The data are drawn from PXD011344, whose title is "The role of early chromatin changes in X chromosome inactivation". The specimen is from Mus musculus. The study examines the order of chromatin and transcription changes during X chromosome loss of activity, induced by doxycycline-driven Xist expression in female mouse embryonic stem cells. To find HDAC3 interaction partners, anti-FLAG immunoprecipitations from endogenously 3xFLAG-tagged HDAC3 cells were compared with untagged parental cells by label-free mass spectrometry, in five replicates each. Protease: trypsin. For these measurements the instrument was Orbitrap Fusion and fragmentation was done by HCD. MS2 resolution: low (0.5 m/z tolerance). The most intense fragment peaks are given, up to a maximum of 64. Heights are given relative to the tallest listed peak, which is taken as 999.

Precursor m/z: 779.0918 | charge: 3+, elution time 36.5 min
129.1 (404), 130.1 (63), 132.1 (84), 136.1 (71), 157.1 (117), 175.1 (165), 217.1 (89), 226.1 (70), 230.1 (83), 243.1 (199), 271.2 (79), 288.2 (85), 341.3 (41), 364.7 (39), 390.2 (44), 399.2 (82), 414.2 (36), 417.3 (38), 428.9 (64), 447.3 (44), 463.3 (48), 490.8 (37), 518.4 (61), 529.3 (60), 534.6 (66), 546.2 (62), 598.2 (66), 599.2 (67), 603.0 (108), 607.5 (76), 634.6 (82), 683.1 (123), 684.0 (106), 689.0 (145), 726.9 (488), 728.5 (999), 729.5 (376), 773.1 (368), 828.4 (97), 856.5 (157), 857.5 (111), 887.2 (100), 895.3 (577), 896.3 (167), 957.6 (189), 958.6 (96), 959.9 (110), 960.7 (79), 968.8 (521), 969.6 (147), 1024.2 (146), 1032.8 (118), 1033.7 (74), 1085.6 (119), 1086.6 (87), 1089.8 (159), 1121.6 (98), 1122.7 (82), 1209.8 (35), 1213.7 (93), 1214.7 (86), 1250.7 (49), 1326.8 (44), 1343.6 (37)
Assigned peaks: 136.1 (imm Y), 157.1 (a2 or y1-H2O), 175.1 (y1), 271.2 (y2-NH3), 288.2 (y2), 399.2 (y3-H2O), 417.3 (y3), 529.3 (y4-NH3), 546.2 (y4), 598.2 (y15^3), 773.1 (precursor-H2O^3), 828.4 (y7-NH3), 895.3 (b16^2), 959.9 (b17^2), 1121.6 (b10), 1122.7 (b10 iso1)
Proposed sequence: LALDMEIATYKKLLEGEEIR
ID confidence: 95%
Other possibilities: none found
Mods: none; Calculated mass: 2334.2505 Da; Matched intensity: 24%; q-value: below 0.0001; Taxon: Mus musculus; Neutral mass: 2334.254 Da